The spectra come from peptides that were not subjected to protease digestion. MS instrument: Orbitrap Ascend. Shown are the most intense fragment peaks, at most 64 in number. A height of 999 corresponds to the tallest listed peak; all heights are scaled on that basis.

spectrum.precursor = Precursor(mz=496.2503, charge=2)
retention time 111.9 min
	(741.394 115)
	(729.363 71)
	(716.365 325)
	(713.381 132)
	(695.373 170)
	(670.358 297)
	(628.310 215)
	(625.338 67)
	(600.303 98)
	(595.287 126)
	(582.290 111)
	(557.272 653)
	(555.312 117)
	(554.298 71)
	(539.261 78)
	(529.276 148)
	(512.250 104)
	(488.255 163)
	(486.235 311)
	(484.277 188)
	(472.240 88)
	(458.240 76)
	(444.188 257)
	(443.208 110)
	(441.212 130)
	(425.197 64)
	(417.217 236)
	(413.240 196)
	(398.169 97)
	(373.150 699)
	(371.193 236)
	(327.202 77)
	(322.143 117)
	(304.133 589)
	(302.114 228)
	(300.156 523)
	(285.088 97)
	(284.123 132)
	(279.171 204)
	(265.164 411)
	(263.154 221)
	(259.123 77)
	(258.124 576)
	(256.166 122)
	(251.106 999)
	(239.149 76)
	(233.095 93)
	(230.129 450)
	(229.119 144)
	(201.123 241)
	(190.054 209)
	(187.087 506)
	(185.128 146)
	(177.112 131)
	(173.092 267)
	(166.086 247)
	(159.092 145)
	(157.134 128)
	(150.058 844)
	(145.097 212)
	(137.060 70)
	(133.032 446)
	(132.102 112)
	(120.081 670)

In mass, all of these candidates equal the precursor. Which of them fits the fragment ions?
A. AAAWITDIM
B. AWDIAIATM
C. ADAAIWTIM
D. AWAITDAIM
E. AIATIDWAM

Answer: B, AWDIAIATM. The matched b and y ions number 2 for A, 9 for B, 3 for C, 3 for D and 3 for E.

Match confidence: 99%
Annotation: 145.097 = int. AT-CO, 150.058 = y(1), 157.134 = int. IA-CO, 159.092 = Imm-W, 173.092 = int. AT, 185.128 = int. IA, 201.123 = int. DI-CO, 229.119 = int. DI, 230.129 = a(2), 233.095 = y(2)-H2O, 251.106 = y(2), 256.166 = int. AIA, 258.124 = b(2), 300.156 = int. DIA, 302.114 = int. WD, 304.133 = y(3)-H2O, 322.143 = y(3), 373.150 = b(3), 413.240 = int. DIAI, 417.217 = y(4)-H2O, 458.240 = a(4), 486.235 = b(4), 488.255 = y(5)-H2O, 529.276 = a(5), 539.261 = b(5)-H2O, 557.272 = b(5), 670.358 = b(6), 716.365 = y(7)-H2O, 741.394 = b(7)